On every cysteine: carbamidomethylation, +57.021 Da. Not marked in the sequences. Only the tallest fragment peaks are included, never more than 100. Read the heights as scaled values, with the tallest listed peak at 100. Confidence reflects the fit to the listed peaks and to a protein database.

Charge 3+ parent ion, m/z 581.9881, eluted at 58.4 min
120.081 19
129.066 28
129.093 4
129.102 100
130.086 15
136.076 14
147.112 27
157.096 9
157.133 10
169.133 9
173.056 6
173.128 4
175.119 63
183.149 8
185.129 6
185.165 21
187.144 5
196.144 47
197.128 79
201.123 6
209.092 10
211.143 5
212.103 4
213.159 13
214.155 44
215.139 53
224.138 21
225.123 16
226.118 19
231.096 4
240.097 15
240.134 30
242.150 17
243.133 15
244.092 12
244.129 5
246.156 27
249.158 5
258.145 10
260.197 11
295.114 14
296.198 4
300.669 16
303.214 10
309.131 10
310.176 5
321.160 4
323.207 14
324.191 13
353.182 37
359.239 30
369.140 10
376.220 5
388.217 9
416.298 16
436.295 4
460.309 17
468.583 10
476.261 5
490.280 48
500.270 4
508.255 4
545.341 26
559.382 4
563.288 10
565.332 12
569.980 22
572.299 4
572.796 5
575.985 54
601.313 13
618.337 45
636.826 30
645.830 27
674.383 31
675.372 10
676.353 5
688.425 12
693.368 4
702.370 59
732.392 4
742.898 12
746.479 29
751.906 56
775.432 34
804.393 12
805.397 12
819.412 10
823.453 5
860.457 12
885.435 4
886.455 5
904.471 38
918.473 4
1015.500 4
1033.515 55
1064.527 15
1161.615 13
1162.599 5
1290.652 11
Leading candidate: QIVLEKEETEELKR
Probability: 0.99
Mods: none
Monoisotopic mass: 1742.9414 Da
Error: +0.6 ppm
Share of listed intensity explained: 41%
Bonds covered: 12 of 13
From protein: X-ray repair cross-complementing protein 6 (Xrcc6, P23475)
Protein's organism: Mus musculus
Peak assignments: {"175.119": "y1", "214.155": "a2", "224.138": "b2-H2O", "225.123": "b2-NH3", "242.150": "b2", "303.214": "y2", "323.207": "b3-H2O", "324.191": "b3-NH3", "388.217": "y6++", "416.298": "y3", "436.295": "b4-H2O", "468.583": "y11+++", "476.261": "b8-H2O++", "500.270": "internal LEKE", "508.255": "y8-H2O++", "545.341": "y4", "565.332": "b5-H2O", "572.299": "y9-H2O++", "572.796": "y9-NH3++", "575.985": "precursor-H2O+++", "636.826": "y10-H2O++", "645.830": "y10++", "674.383": "y5", "693.368": "y11-H2O++", "702.370": "y11++", "742.898": "y12-H2O++", "751.906": "y12++", "775.432": "y6", "823.453": "b7-NH3", "886.455": "y7-H2O", "904.471": "y7", "1015.500": "y8-H2O", "1033.515": "y8", "1161.615": "y9", "1290.652": "y10"}

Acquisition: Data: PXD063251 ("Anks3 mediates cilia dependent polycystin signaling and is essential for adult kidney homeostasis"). Sampled organism(s): Mus musculus. Anti-Anks3 immunoprecipitation with Protein G magnetic beads; SDS-PAGE, 75 kDa band excised, in-gel reduction, alkylation and trypsin digestion; nanoACQUITY C18 nanoLC, Orbitrap HCD MS/MS, label-free quantitation, triplicate injections. Sample conditions: strain: Pkd1 flox/flox; Pax8rtTA; TetOCre; material: primary kidney cell culture; extract: anti-Anks3 immunoprecipitate, 75 kDa gel band. The digest was prepared with trypsin. The instrument in this experiment was Q Exactive Plus.